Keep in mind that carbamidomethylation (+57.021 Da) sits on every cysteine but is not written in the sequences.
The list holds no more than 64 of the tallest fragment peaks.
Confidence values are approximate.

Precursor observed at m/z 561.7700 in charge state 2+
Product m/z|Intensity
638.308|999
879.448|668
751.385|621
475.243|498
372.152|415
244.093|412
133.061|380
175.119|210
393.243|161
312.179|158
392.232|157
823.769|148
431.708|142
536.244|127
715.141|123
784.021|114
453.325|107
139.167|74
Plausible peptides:
* DQQLYYHR (99%)
Mods: none; Elemental formula: C50H71N15O15; Monoisotopic mass: 1121.5254 Da; Precursor mass error: +0.0 ppm; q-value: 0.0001; Neutral mass: 1121.525 Da; Residues whose order the peaks leave open: D1-Q2
Peak assignments: 175.119: y_1 | 312.179: y_2 | 475.243: y_3 | 638.308: y_4 | 751.385: y_5 | 879.448: y_6 | 244.093: b_2 | 372.152: b_3

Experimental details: The study covers Spodoptera frugiperda and Trichoplusia ni. Sample conditions: strain: High Five; material: cells; extract: tryptic peptides, high pH reversed-phase prefractionated; method: MaxQuant Andromeda peak list, HCD FTMS. Proteins were cut into peptides with trypsin. The software merged each recognised isotope cluster into one peak at charge 1.